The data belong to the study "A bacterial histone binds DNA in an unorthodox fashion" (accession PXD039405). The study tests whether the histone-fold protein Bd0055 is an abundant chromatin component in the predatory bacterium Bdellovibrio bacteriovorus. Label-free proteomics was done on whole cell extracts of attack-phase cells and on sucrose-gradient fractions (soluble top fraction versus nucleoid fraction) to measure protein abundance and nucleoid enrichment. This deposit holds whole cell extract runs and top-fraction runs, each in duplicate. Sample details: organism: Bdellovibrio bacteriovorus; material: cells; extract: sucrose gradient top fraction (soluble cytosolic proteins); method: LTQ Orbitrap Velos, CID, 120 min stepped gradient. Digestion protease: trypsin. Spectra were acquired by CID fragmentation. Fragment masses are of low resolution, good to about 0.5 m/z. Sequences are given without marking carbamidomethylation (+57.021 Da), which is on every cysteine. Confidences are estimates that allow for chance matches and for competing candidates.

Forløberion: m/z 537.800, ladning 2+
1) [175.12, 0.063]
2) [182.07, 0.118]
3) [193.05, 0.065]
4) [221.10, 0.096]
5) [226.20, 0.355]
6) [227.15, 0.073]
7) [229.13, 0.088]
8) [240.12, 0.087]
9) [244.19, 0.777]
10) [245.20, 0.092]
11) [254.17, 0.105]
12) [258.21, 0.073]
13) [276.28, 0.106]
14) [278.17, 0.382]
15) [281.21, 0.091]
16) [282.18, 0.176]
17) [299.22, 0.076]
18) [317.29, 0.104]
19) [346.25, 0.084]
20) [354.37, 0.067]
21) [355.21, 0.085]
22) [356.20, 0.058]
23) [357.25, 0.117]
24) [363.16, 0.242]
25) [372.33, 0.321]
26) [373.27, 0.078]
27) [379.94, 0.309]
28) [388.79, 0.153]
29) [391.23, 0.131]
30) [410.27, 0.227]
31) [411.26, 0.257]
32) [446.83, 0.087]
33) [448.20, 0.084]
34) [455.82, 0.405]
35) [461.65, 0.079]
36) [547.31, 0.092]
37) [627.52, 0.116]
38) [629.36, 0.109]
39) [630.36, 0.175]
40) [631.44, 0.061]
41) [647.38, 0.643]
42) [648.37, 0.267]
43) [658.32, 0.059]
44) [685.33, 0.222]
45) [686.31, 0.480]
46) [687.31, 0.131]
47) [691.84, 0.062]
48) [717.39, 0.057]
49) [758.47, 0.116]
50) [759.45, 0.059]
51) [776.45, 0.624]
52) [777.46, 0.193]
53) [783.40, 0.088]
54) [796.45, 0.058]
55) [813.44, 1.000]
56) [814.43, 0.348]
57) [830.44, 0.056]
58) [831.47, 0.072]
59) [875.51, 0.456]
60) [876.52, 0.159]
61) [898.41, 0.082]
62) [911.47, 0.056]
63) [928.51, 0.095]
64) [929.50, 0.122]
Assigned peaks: 244.19 -> y2 +PK, 372.33 -> y3 +K, 647.38 -> y5 +QF, 776.45 -> y6 +E, 388.79 -> y6^2, 875.51 -> y7 +V, 299.22 -> b3 +QAV, 831.47 -> b7, 928.51 -> b8 +P, 226.20 -> y2-H2O, 354.37 -> y3-H2O, 355.21 -> y3-NH3, 630.36 -> y5-NH3, 758.47 -> y6-H2O, 929.50 -> y8-NH3, 182.07 -> b2-H2O, 281.21 -> b3-H2O, 282.18 -> b3-NH3, 410.27 -> b4-H2O, 411.26 -> b4-NH3, 685.33 -> b6-H2O, 686.31 -> b6-NH3, 813.44 -> b7-H2O, 911.47 -> b8-NH3, 373.27 -> y3 iso1, 631.44 -> y5-NH3 iso1, 648.37 -> y5 iso1, 687.31 -> b6-NH3 iso1, 777.46 -> y6 iso1, 814.43 -> b7-H2O iso1, 876.52 -> y7 iso1
Top hit: QAVEQFKPK
Assignment confidence: secure
PTMs: none
Formula: C49H79N13O14
Theoretical neutral mass: 1073.5869 Da
Bond coverage: 6 of 8
From protein: Pyridoxal phosphate-dependent aminotransferase (B9G79_07925, A0A1Z3N7P2)
Protein's organism: Bdellovibrio bacteriovorus
Precursor neutral mass: 1073.585 Da
Residues the ladder does not order: Q1-A2, Q5-F6